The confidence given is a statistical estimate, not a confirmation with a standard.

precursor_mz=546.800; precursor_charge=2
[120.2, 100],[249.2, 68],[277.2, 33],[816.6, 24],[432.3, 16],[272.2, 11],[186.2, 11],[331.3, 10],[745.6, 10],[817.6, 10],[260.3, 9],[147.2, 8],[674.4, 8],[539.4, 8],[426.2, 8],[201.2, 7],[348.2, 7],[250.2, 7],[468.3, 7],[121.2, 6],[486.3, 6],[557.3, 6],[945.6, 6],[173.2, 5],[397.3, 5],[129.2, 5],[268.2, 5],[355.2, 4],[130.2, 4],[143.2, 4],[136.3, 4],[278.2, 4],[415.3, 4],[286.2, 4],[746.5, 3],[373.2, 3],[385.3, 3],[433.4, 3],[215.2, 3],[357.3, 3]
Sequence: FEAAEITALK
P(correct): 0.99
Modified residues: none
Molecular formula: C50H81N11O16
Matched intensity: 50%
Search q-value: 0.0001
Protein match: Kinectin isoform X1 (LOC409414, A0A7M7L2R2)
Protein positions: 605-614
Protein's organism: Apis mellifera
Residues the ladder does not order: E5-I6
Assignments:
[120.2, 100] <unassigned>,[249.2, 68] <a2>,[277.2, 33] <b2>,[816.6, 24] <y8>,[432.3, 16] <y4>,[272.2, 11] <unassigned>,[186.2, 11] <unassigned>,[331.3, 10] <y3>,[745.6, 10] <y7>,[817.6, 10] <y8 iso1>,[260.3, 9] <y2>,[147.2, 8] <y1>,[674.4, 8] <y6>,[539.4, 8] <unassigned>,[426.2, 8] <unassigned>,[201.2, 7] <unassigned>,[348.2, 7] <b3>,[250.2, 7] <unassigned>,[468.3, 7] <unassigned>,[121.2, 6] <unassigned>,[486.3, 6] <unassigned>,[557.3, 6] <unassigned>,[945.6, 6] <y9>,[173.2, 5] <unassigned>,[397.3, 5] <unassigned>,[129.2, 5] <y1-H2O>,[268.2, 5] <unassigned>,[355.2, 4] <unassigned>,[130.2, 4] <unassigned>,[143.2, 4] <unassigned>,[136.3, 4] <unassigned>,[278.2, 4] <unassigned>,[415.3, 4] <y4-NH3>,[286.2, 4] <unassigned>,[746.5, 3] <y7 iso1>,[373.2, 3] <unassigned>,[385.3, 3] <unassigned>,[433.4, 3] <y4 iso1>,[215.2, 3] <unassigned>,[357.3, 3] <unassigned>

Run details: Species: Apis mellifera. Recorded for this sample: material: hemocytes; extract: cell-surface tryptic shaving peptides. The proteins had been digested by trypsin. Run on Orbitrap Exploris 240, fragmented with HCD. Fragments were measured at unit resolution, so match them within 0.5 m/z.